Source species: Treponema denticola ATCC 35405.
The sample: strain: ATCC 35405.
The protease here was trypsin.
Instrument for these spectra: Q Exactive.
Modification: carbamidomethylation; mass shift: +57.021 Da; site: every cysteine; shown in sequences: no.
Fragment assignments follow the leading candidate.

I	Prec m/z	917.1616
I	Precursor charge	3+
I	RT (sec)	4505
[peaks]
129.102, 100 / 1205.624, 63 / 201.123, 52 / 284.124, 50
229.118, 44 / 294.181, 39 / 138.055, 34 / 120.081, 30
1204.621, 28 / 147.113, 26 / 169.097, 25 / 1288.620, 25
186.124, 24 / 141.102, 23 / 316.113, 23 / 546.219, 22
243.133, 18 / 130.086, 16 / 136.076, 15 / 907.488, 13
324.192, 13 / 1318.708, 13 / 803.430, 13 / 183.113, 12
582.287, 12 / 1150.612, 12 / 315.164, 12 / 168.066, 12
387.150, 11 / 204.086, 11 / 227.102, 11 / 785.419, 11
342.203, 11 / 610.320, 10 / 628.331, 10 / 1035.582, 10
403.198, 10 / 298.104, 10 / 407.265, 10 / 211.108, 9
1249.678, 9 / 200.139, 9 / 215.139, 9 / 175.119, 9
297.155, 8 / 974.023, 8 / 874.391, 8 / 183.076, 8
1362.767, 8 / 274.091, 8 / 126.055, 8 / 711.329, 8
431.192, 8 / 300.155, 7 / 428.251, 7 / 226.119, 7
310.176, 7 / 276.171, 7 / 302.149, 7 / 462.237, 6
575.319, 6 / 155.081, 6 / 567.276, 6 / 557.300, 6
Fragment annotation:
120.081: Imm-F
129.102: y1-H2O
130.086: y1-NH3
147.113: y1
201.123: a2
211.108: b2-H2O
229.118: b2
276.171: y2-H2O
284.124: int. PEG
294.181: y2
297.155: int. EGK-H2O
300.155: int. LEG
315.164: int. EGK
324.192: b3-H2O
342.203: b3
407.265: y3
428.251: int. LEGK
431.192: int. FPEG
462.237: int. EGKF
785.419: b7-H2O
803.430: b7
907.488: y8
974.023: y18(2+)
1035.582: y9
1150.612: y10
1249.678: y11
1362.767: y12
Possible peptides:
- EVLEGKFPEGSTILVDKGENSLIFK (90%)
Elemental formula: C125H201N29O40; Calculated mass: 2748.4586 Da; Organism: Treponema denticola; Neutral mass: 2748.463 Da; Residues whose order the peaks leave open: E1-V2, E4-F7, P8-I13, G18-L22